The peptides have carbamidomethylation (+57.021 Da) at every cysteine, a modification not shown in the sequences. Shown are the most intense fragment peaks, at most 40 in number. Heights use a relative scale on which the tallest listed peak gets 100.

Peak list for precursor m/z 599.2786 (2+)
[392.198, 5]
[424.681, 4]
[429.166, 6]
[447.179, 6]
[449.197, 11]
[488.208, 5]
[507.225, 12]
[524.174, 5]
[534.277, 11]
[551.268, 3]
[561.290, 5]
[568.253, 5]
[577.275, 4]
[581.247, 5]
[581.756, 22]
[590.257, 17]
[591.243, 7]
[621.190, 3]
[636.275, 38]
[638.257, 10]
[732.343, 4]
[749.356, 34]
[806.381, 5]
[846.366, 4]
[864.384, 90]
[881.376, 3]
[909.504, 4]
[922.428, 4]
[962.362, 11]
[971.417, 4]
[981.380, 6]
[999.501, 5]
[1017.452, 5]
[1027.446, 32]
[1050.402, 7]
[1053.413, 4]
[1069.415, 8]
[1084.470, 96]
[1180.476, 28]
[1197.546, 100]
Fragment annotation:
ion	m/z
y4	507.23
y5 +E	636.28
y6 +L	749.36
y7 +D	864.38
y8 +Y	1027.45
y9 +G	1084.47
b4	449.20
y7-H2O	846.37
prec	1197.55
Peptide: IGYDLENMSR - confident
Modified residues: none; Chemical formula: C50H80N14O18S; Mass error: -5.8 ppm; Explained intensity: 65%; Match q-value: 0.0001; Protein: 26S proteasome regulatory subunit RPN2 (PDIGIT_LOCUS9031, A0A9W4XLF8); Residues: 1005-1014; Neutral mass: 1196.543 Da; Stretches of unproven order: N7-R10

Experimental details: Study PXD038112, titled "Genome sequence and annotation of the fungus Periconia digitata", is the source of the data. This sample is of Periconia digitata origin. The digest was prepared with trypsin. The data come from timsTOF Pro.